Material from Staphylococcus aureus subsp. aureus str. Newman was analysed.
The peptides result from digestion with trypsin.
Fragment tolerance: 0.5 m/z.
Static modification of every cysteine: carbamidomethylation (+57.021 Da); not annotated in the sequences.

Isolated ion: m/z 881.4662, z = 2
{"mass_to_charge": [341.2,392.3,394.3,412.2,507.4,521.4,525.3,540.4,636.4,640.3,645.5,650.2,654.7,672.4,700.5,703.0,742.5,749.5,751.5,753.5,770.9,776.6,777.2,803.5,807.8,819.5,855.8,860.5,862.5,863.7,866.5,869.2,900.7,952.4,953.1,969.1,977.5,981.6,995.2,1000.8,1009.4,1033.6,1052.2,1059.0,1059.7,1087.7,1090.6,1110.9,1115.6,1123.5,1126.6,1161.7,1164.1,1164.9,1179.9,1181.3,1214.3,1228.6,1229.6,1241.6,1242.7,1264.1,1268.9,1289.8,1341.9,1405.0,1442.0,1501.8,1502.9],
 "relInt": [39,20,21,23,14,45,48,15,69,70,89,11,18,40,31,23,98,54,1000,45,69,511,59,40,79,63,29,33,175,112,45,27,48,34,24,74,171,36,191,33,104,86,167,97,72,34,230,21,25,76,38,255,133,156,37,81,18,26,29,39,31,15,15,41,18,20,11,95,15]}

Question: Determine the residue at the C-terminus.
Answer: Lysine [K].

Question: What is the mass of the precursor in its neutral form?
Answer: 1760.918 Da. Working: subtract the proton mass 1.00728 from the m/z, then multiply by 2.

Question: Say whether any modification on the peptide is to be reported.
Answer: No, none to report.

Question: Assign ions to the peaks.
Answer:
392.3 → y4
521.4 → y5 +E
636.4 → y6 +D
749.5 → y7 +I
862.5 → y8 +L
977.5 → y9 +D
1090.6 → y10 +I
1161.7 → y11 +A
1289.8 → y12 +K
645.5 → y12^2
703.0 → y13^2 +D
1501.8 → y14 +P
751.5 → y14^2
672.4 → b6
900.7 → b8 +ID
1126.6 → b10 +LI
742.5 → y14-18^2
863.7 → y8 13C
1502.9 → y14 13C

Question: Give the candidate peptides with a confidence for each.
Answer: FLPDKAIDLIDEASSK
Reliability: confident, 99%

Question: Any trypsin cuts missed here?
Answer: n = 1; after K5.

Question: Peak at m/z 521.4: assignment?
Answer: m/z 521.4 is labelled y5, which refers to the last 5 residues (EASSK), charge 1+.

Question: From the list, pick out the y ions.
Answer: y4, y5, y6, y7, y8, y9, y10, y11, y12, y13 and y14.